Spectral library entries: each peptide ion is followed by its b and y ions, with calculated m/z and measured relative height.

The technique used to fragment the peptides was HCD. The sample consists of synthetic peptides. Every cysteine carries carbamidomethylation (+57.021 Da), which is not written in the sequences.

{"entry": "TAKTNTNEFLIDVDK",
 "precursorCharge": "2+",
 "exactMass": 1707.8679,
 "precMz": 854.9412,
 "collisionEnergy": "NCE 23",
 "msms": [[147.113, 208, "y1"], [173.092, 31, "b2"], [262.140, 260, "y2"], [301.187, 232, "b3"], [361.208, 281, "y3"], [402.235, 192, "b4"], [476.235, 576, "y4"], [516.278, 126, "b5"], [589.319, 245, "y5"], [617.325, 124, "b6"], [617.327, 124, "b11(2+)"], [702.403, 113, "y6"], [724.375, 122, "b13(2+)"], [768.899, 1000, "y13(2+)"], [781.888, 40, "b14(2+)"], [804.417, 89, "y14(2+)"], [849.472, 166, "y7"], [860.411, 47, "b8"], [978.514, 103, "y8"], [1007.479, 35, "b9"], [1092.557, 159, "y9"], [1120.563, 139, "b10"], [1193.605, 175, "y10"], [1233.647, 262, "b11"], [1307.648, 282, "y11"], [1348.674, 235, "b12"], [1408.695, 598, "y12"], [1447.743, 102, "b13"], [1562.770, 95, "b14"]]}

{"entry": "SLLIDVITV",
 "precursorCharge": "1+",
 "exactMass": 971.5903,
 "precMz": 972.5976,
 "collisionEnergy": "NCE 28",
 "msms": [[201.123, 186, "b2"], [219.134, 67, "y2"], [314.207, 700, "b3"], [332.218, 24, "y3"], [427.292, 227, "b4"], [542.318, 584, "b5"], [641.387, 1000, "b6"], [754.471, 162, "b7"], [855.519, 103, "b8"]]}

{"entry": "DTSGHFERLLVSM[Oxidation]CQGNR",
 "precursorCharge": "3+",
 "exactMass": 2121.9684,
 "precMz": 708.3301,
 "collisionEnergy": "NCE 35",
 "msms": [[175.119, 985, "y1"], [217.082, 541, "b2"], [289.162, 75, "y2"], [317.640, 92, "y5(2+)"], [346.183, 426, "y3"], [361.135, 33, "b4"], [391.158, 54, "y6(2+)"], [434.674, 91, "y7(2+)"], [465.707, 1000, "b8(2+)"], [474.242, 389, "y4"], [484.208, 26, "y8(2+)"], [498.194, 363, "b5"], [522.249, 891, "b9(2+)"], [578.791, 585, "b10(2+)"], [597.292, 34, "y10(2+)"], [628.325, 295, "b11(2+)"], [634.273, 701, "y5"], [645.263, 103, "b6"], [671.841, 122, "b12(2+)"], [675.342, 198, "y11(2+)"], [739.864, 260, "y12(2+)"], [774.305, 35, "b7"], [813.398, 672, "y13(2+)"], [868.340, 447, "y7"], [881.927, 170, "y14(2+)"], [910.438, 182, "y15(2+)"], [930.406, 63, "b8"], [953.954, 256, "y16(2+)"], [967.408, 153, "y8"], [1043.490, 98, "b9"], [1156.575, 104, "b10"], [1255.643, 41, "b11"]]}

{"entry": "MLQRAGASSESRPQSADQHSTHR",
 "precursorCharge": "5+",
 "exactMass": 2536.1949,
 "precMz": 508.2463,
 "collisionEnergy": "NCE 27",
 "msms": [[175.119, 171, "y1"], [245.132, 271, "b2"], [383.191, 720, "y6(2+)"], [413.226, 198, "y3"], [421.866, 493, "y11(3+)"], [476.223, 247, "y8(2+)"], [500.258, 356, "y4"], [502.910, 847, "y13(3+)"], [519.739, 809, "y9(2+)"], [545.924, 264, "y14(3+)"], [574.935, 1000, "y15(3+)"], [603.946, 923, "y16(3+)"], [627.625, 211, "y17(3+)"], [632.295, 348, "y11(2+)"], [637.316, 229, "y5"], [646.632, 307, "y18(3+)"], [728.387, 132, "b7"], [765.375, 193, "y6"]]}

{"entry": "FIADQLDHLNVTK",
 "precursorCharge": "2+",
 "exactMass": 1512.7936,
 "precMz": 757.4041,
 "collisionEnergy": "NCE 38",
 "msms": [[147.113, 367, "y1"], [248.160, 702, "y2"], [261.160, 1000, "b2"], [332.197, 109, "b3"], [347.229, 129, "y3"], [356.211, 28, "y6(2+)"], [413.725, 12, "y7(2+)"], [447.224, 99, "b4"], [461.272, 390, "y4"], [470.267, 21, "y8(2+)"], [470.730, 6, "b8(2+)"], [534.296, 22, "y9(2+)"], [574.356, 257, "y5"], [575.282, 43, "b5"], [591.809, 59, "y10(2+)"], [627.328, 97, "y11(2+)"], [683.870, 26, "y12(2+)"], [688.366, 17, "b6"], [711.415, 397, "y6"], [803.393, 100, "b7"], [826.442, 244, "y7"], [939.526, 132, "y8"], [940.452, 86, "b8"], [1053.536, 46, "b9"], [1067.584, 54, "y9"], [1167.579, 82, "b10"], [1182.611, 91, "y10"], [1253.648, 233, "y11"], [1266.648, 21, "b11"], [1366.733, 9, "y12"], [1367.695, 9, "b12"]]}

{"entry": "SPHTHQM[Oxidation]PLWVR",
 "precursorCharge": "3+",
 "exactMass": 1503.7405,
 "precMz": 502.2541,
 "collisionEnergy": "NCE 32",
 "msms": [[175.119, 149, "y1"], [185.092, 136, "b2"], [274.187, 71, "y2"], [280.632, 12, "b5(2+)"], [322.151, 16, "b3"], [335.705, 165, "y5(2+)"], [344.662, 223, "b6(2+)"], [409.223, 13, "y6(2+)"], [418.179, 118, "b7(2+)"], [423.199, 22, "b4"], [460.267, 361, "y3"], [473.252, 137, "y7(2+)"], [523.248, 11, "b9(2+)"], [541.782, 69, "y8(2+)"], [560.258, 38, "b5"], [573.351, 139, "y4"], [592.306, 93, "y9(2+)"], [660.835, 139, "y10(2+)"], [670.404, 1000, "y5"], [688.316, 15, "b6"], [817.439, 60, "y6"], [835.352, 29, "b7"], [945.497, 62, "y7"], [1082.556, 15, "y8"]]}

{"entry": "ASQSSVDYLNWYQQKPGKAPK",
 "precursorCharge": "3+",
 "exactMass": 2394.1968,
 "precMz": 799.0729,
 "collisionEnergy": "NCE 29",
 "msms": [[147.113, 57, "y1"], [159.076, 172, "b2"], [244.166, 455, "y2"], [287.135, 98, "b3"], [315.203, 261, "y3"], [363.237, 13, "y7(2+)"], [374.167, 151, "b4"], [443.298, 17, "y4"], [461.199, 47, "b5"], [491.296, 27, "y9(2+)"], [500.319, 34, "y5"], [560.267, 53, "b6"], [572.827, 104, "y10(2+)"], [597.372, 685, "y6"], [665.867, 131, "y11(2+)"], [675.294, 43, "b7"], [722.888, 367, "y12(2+)"], [725.467, 162, "y7"], [779.430, 342, "y13(2+)"], [838.358, 29, "b8"], [853.525, 97, "y8"], [860.962, 433, "y14(2+)"], [918.476, 837, "y15(2+)"], [948.450, 44, "b16(2+)"], [968.010, 456, "y16(2+)"], [981.584, 151, "y9"], [1011.526, 618, "y17(2+)"], [1055.042, 1000, "y18(2+)"], [1119.071, 76, "y19(2+)"], [1125.053, 14, "b20(2+)"], [1144.647, 228, "y10"], [1162.587, 22, "y20(2+)"], [1330.727, 102, "y11"], [1444.770, 110, "y12"], [1557.854, 35, "y13"]]}

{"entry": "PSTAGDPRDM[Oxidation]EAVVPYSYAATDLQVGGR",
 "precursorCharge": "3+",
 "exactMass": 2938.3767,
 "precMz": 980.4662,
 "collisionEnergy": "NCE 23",
 "msms": [[175.119, 24, "y1"], [185.092, 37, "b2"], [232.140, 23, "y2"], [286.140, 32, "b3"], [289.162, 102, "y3"], [357.177, 35, "b4"], [388.230, 71, "y4"], [516.289, 60, "y5"], [529.225, 354, "b6"], [587.246, 40, "b11(2+)"], [622.764, 304, "b12(2+)"], [629.373, 104, "y6"], [672.298, 1000, "b13(2+)"], [721.833, 952, "b14(2+)"], [744.400, 144, "y7"], [749.370, 940, "y14(2+)"], [770.359, 64, "b15(2+)"], [798.904, 149, "y15(2+)"], [845.448, 267, "y8"], [851.891, 89, "b16(2+)"], [895.407, 102, "b17(2+)"], [916.485, 364, "y9"], [976.938, 61, "b18(2+)"], [987.522, 277, "y10"], [1012.457, 86, "b19(2+)"], [1047.975, 77, "b20(2+)"], [1150.585, 155, "y11"], [1157.560, 33, "y21(2+)"], [1206.087, 219, "y22(2+)"], [1237.617, 155, "y12"], [1244.521, 35, "b12"], [1343.590, 126, "b13"], [1400.680, 53, "y13"], [1442.658, 489, "b14"], [1497.733, 713, "y14"], [1596.802, 53, "y15"]]}

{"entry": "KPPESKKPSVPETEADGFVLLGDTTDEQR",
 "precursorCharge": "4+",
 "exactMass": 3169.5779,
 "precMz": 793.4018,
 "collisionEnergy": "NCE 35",
 "msms": [[175.119, 118, "y1"], [226.155, 101, "b2"], [303.178, 141, "y2"], [432.220, 173, "y3"], [539.282, 33, "b5"], [539.816, 31, "b10(2+)"], [547.247, 74, "y4"], [574.297, 49, "b16(3+)"], [593.304, 80, "b17(3+)"], [642.327, 36, "b18(3+)"], [648.295, 135, "y5"], [667.377, 39, "b6"], [749.342, 301, "y6"], [767.909, 42, "b14(2+)"], [795.472, 32, "b7"], [803.428, 54, "b15(2+)"], [860.941, 66, "b16(2+)"], [864.369, 209, "y7"], [889.452, 403, "b17(2+)"], [921.391, 1000, "y8"], [962.986, 570, "b18(2+)"], [1012.520, 383, "b19(2+)"], [1034.475, 296, "y9"], [1069.062, 126, "b20(2+)"], [1078.625, 89, "b10"], [1147.559, 135, "y10"]]}

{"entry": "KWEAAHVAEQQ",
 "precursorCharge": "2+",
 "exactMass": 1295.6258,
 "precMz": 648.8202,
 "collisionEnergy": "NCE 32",
 "msms": [[147.076, 1000, "y1"], [275.135, 152, "y2"], [315.182, 82, "b2"], [362.182, 422, "b6(2+)"], [411.716, 345, "b7(2+)"], [444.224, 74, "b3"], [447.235, 261, "b8(2+)"], [475.215, 96, "y4"], [511.756, 461, "b9(2+)"], [515.261, 69, "b4"], [575.786, 501, "b10(2+)"], [586.298, 150, "b5"], [711.342, 192, "y6"], [723.357, 495, "b6"], [782.379, 83, "y7"], [822.426, 493, "b7"], [853.416, 142, "y8"], [893.463, 308, "b8"], [982.459, 171, "y9"], [1022.505, 642, "b9"], [1150.564, 427, "b10"], [1168.538, 207, "y10"]]}

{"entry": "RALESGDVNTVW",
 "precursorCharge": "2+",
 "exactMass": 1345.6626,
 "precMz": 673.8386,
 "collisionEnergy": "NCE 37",
 "msms": [[205.097, 244, "y1"], [228.146, 8, "b2"], [304.166, 72, "y2"], [341.230, 34, "b3"], [365.180, 24, "b7(2+)"], [405.213, 3, "y3"], [414.714, 11, "b8(2+)"], [470.272, 114, "b4"], [471.736, 4, "b9(2+)"], [522.259, 67, "b10(2+)"], [557.304, 38, "b5"], [614.326, 55, "b6"], [729.353, 1000, "b7"], [828.421, 403, "b8"], [942.464, 292, "b9"], [1043.512, 218, "b10"], [1142.580, 61, "b11"]]}

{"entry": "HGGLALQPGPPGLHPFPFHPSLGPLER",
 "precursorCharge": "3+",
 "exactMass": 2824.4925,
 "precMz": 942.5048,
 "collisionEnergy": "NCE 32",
 "msms": [[175.119, 255, "y1"], [195.088, 536, "b2"], [252.109, 283, "b3"], [275.161, 11, "b6(2+)"], [304.162, 13, "y2"], [365.193, 415, "b4"], [416.227, 30, "b9(2+)"], [434.748, 23, "y8(2+)"], [436.230, 567, "b5"], [464.754, 11, "b10(2+)"], [503.277, 120, "y9(2+)"], [514.298, 54, "y4"], [541.791, 18, "b12(2+)"], [549.314, 507, "b6"], [571.320, 133, "y5"], [576.812, 8, "y10(2+)"], [625.338, 229, "y11(2+)"], [666.862, 168, "b14(2+)"], [677.373, 1000, "b7"], [684.404, 51, "y6"], [698.872, 57, "y12(2+)"], [715.389, 35, "b15(2+)"], [747.399, 180, "y13(2+)"], [771.436, 61, "y7"], [774.426, 21, "b8"], [788.923, 49, "b16(2+)"], [815.928, 79, "y14(2+)"], [831.447, 165, "b9"], [837.449, 9, "b17(2+)"], [868.489, 850, "y8"], [872.470, 50, "y15(2+)"], [900.981, 13, "y16(2+)"], [910.983, 21, "b18(2+)"], [928.500, 27, "b10"], [949.507, 35, "y17(2+)"], [979.513, 28, "b19(2+)"], [998.034, 171, "y18(2+)"], [1005.548, 147, "y9"], [1026.544, 85, "y19(2+)"], [1028.039, 32, "b20(2+)"], [1075.071, 559, "y20(2+)"], [1082.574, 53, "b12"], [1152.616, 52, "y10"], [1195.642, 186, "y22(2+)"], [1195.658, 186, "b13"], [1231.161, 34, "y23(2+)"], [1249.669, 455, "y11"], [1287.703, 16, "y24(2+)"], [1316.213, 25, "y25(2+)"], [1332.717, 115, "b14"], [1344.724, 30, "y26(2+)"], [1396.737, 61, "y12"], [1493.790, 486, "y13"], [1576.838, 15, "b16"], [1630.849, 60, "y14"], [1800.954, 9, "y16"], [1898.007, 16, "y17"]]}

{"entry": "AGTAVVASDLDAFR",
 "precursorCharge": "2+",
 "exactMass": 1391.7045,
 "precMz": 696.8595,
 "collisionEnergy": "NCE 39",
 "msms": [[129.066, 39, "b2"], [175.119, 397, "y1"], [230.114, 468, "b3"], [301.151, 470, "b4"], [322.187, 85, "y2"], [393.224, 1000, "y3"], [400.219, 189, "b5"], [499.287, 16, "b6"], [508.251, 87, "y4"], [570.325, 4, "b7"], [621.336, 582, "y5"], [736.362, 95, "y6"], [823.394, 344, "y7"], [894.432, 715, "y8"], [993.500, 855, "y9"], [1092.568, 258, "y10"], [1163.605, 56, "y11"], [1264.653, 4, "y12"]]}

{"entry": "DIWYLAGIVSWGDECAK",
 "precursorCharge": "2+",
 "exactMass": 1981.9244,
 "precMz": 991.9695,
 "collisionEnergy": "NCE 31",
 "msms": [[147.113, 69, "y1"], [218.150, 50, "y2"], [229.118, 173, "b2"], [378.181, 277, "y3"], [415.198, 1000, "b3"], [507.223, 288, "y4"], [578.261, 521, "b4"], [622.250, 85, "y5"], [679.272, 622, "y6"], [691.345, 178, "b5"], [762.382, 86, "b6"], [819.404, 305, "b7"], [865.351, 386, "y7"], [952.383, 833, "y8"], [1051.451, 845, "y9"], [1164.535, 166, "y10"], [1221.557, 736, "y11"], [1292.594, 558, "y12"], [1405.678, 68, "y13"]]}